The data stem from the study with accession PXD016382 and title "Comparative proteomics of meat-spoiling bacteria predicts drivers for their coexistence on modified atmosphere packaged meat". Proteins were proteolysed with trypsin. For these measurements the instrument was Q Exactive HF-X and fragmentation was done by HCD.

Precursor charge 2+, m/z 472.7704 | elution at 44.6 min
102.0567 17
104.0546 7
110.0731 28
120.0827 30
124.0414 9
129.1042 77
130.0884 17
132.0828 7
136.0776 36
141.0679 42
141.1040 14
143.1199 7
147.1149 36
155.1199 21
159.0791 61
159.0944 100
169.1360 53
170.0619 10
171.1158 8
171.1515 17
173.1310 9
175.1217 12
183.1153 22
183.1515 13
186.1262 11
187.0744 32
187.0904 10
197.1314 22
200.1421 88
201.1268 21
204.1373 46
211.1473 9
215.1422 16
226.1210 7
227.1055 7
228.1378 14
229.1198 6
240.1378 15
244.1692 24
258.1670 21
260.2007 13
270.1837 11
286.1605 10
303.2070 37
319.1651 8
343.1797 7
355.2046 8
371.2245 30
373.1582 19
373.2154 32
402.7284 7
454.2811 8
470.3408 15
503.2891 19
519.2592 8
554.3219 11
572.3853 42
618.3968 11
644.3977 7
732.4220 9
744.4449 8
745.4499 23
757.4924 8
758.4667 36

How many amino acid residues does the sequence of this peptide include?
9 amino acid residues.

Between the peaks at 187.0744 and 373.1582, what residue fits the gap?
Between the peaks lies a gap of 186.0838, matching tryptophan (W), for which the residue mass is 186.0793.

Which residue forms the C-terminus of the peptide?
K (lysine).

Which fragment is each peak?
102.06 imm. E, 129.10 y1-H2O+, 130.09 y1-NH3+, 147.11 y1+, 159.08 a2+, 159.09 imm. W, 186.13 y2-H2O+, 187.07 b2+, 204.14 y2+, 270.18 internal-VGI, 303.21 y3+, 343.18 internal-WVG, 371.22 y7-NH3++, 373.16 b3+, 572.39 y6+, 758.47 y7+

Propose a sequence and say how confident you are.
1. GEWVGIVGK (99%)

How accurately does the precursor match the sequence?
Calc. m/z 472.7636, error +14.3 ppm.

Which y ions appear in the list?
y1, y2, y3, y6 and y7.